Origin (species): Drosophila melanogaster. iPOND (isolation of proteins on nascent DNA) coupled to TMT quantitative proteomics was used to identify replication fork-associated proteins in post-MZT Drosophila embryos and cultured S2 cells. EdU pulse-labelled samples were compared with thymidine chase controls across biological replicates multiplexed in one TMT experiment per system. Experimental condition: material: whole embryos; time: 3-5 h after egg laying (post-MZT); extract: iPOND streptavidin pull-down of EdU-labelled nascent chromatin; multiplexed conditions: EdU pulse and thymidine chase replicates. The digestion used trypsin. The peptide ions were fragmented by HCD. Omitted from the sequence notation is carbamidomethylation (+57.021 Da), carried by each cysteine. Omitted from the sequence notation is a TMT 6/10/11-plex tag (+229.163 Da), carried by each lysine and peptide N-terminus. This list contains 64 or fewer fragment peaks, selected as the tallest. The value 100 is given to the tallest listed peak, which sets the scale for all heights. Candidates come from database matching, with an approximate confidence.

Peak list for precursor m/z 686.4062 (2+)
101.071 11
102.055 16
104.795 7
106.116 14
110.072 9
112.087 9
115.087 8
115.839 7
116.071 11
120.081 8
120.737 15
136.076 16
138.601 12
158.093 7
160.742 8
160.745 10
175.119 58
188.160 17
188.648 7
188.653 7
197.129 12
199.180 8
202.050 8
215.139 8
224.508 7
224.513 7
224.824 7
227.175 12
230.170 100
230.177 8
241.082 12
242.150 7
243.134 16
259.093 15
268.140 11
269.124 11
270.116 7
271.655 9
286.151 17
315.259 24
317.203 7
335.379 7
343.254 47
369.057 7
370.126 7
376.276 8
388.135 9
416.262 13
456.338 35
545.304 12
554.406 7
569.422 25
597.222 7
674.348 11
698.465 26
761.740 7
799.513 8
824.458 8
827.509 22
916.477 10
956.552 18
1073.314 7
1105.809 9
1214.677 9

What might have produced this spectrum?
LILEEEIQR, 0.99

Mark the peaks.
y1	175.12
y3	416.26
y4	545.30
y5	674.35
y7	916.48
b1	343.25
b2	456.34
b3	569.42
b4	698.47
b5	827.51
b6	956.55
y1-NH3	158.09
y2-NH3	286.15
a1	315.26
a5	799.51
internal EEE-H2O	370.13
internal EEE	388.14
imm. Q	101.07
imm. E	102.06
imm. R-NH3	112.09
cleaved tag	230.17

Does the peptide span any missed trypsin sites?
Zero.

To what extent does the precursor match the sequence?
That is an error of +0.5 ppm, since the calculated m/z is 686.4059.